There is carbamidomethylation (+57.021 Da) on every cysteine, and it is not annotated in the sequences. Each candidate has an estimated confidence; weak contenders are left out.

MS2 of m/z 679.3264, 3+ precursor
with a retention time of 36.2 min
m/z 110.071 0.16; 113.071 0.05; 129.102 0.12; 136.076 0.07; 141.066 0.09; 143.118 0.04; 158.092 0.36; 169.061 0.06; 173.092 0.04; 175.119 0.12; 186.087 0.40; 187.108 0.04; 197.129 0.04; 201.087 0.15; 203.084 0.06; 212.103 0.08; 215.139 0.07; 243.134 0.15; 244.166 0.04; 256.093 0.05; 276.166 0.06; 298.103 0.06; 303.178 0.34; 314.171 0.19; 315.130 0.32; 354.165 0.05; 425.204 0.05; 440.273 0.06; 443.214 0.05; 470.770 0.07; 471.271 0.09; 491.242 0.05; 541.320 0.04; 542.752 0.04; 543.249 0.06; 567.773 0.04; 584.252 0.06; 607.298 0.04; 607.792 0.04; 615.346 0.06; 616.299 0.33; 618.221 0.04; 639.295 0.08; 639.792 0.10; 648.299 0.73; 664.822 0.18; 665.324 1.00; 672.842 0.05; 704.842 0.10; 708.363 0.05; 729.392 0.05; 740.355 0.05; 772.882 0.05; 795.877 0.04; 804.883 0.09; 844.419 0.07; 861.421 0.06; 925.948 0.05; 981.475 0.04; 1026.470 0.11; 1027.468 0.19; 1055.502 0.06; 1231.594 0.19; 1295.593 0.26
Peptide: NAELEAIPNSGM[+15.9949]DHTHRK - firm, 98%
Modified residues: oxidation on M12; Formula: C83H134N28O30S; Calculated monoisotopic mass: 2034.9541 Da; Matched intensity: 52%; Cleavages seen: 9 of 17; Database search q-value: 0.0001; From protein: Choline transporter-like protein (SLC44A1, A0AAA9T4C9); Organism: Bos taurus
Ions assigned:
ion	m/z
y(3)	440.273
y(4)	541.320
y(9)²⁺	542.752
y(11)	1295.593
y(11)²⁺	648.299
y(12)²⁺	704.842
y(13)²⁺	740.355
y(14)²⁺	804.883
y(15)²⁺	861.421
y(16)²⁺	925.948
b(2)	186.087
b(3)	315.130
y(1)-H2O	129.102
y(11)-CH4SO	1231.594
y(11)-CH4SO²⁺	616.299
y(11)-H2O²⁺	639.295
y(11)-NH3²⁺	639.792
y(12)-CH4SO²⁺	672.842
y(13)-CH4SO²⁺	708.363
y(14)-CH4SO²⁺	772.882
y(14)-H2O²⁺	795.877
b(2)-NH3	169.061
b(3)-NH3	298.103
a(2)	158.092
int. AEL	314.171
int. AELE	443.214
int. PNSGM[+15.9949]D	618.221
immonium H	110.071

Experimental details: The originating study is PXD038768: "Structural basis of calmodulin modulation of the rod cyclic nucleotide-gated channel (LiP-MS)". The sample derives from Bos taurus. Sample conditions: material: rod outer segment membranes. The proteins had been digested by trypsin. Instrument: Orbitrap Exploris 480; fragmentation: HCD.